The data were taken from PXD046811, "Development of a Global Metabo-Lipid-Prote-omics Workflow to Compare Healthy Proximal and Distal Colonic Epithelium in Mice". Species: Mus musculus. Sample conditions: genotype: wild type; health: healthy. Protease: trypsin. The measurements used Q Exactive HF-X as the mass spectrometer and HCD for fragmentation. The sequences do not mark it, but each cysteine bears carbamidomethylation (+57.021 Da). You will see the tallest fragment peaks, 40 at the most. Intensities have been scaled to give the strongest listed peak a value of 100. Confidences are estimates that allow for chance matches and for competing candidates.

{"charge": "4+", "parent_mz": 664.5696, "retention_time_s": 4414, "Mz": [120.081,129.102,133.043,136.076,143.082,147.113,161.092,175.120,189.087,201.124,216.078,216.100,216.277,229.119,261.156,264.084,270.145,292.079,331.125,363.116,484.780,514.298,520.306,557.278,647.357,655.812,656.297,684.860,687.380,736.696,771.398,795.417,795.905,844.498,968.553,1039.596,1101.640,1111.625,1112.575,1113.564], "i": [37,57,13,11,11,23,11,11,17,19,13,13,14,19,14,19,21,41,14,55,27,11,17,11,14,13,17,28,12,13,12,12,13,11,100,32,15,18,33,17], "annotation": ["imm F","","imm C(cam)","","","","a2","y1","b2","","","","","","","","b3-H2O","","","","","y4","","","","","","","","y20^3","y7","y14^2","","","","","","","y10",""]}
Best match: STVCGPESFTPDHKPLMGEAPELR, probability 0.90
Modified residues: only the fixed ones
Molecular formula: C114H179N31O38S2
Mass error: +0.9 ppm
Share of listed intensity explained: 22%
Bonds covered: 7 of 23
Protein match: Sarcosine dehydrogenase, mitochondrial (Sardh, Q99LB7)
Protein positions: 379-402
Protein's organism: Mus musculus
Precursor neutral mass: 2654.249 Da
Residues whose order the peaks leave open: S1-T2, V3-C4, G5-T10, P11-K14, P15-M17, G18-A20, P21-L23